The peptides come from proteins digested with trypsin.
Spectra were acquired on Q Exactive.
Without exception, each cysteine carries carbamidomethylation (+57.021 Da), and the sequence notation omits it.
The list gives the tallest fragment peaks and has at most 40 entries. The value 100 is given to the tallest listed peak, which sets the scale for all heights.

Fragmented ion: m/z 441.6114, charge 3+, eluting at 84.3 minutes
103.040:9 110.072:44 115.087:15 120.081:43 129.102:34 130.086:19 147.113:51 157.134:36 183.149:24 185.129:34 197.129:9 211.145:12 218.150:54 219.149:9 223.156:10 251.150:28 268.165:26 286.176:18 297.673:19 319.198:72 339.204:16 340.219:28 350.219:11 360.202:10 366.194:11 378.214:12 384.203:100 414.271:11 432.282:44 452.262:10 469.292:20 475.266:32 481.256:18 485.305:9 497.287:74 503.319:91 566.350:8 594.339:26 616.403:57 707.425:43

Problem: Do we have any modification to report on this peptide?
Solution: The answer is no.

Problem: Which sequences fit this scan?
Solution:
* FVHLPILALTAK | 99%

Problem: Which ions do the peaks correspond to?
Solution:
| m/z | ion |
|---|---|
| 110.072 | imm H |
| 120.081 | imm F |
| 129.102 | y1-H2O |
| 130.086 | y1-NH3 |
| 147.113 | y1 |
| 157.134 | int. LA-CO |
| 183.149 | int. LP-CO |
| 185.129 | int. LA |
| 211.145 | int. LP |
| 218.150 | y2 |
| 219.149 | a2 |
| 223.156 | int. HL-CO |
| 251.150 | int. HL |
| 268.165 | int. ALT-H2O |
| 286.176 | int. ALT |
| 297.673 | b5^2 |
| 319.198 | y3 |
| 350.219 | int. VHL |
| 366.194 | b3-H2O |
| 384.203 | b3 |
| 414.271 | y4-H2O |
| 432.282 | y4 |
| 469.292 | a4 |
| 485.305 | y5-H2O |
| 497.287 | b4 |
| 503.319 | y5 |
| 594.339 | b5 |
| 616.403 | y6 |
| 707.425 | b6 |

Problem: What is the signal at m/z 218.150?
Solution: m/z 218.150 corresponds to y2, i.e. the last 2 residues (AK), charge 1+.

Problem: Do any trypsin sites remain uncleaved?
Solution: No, none.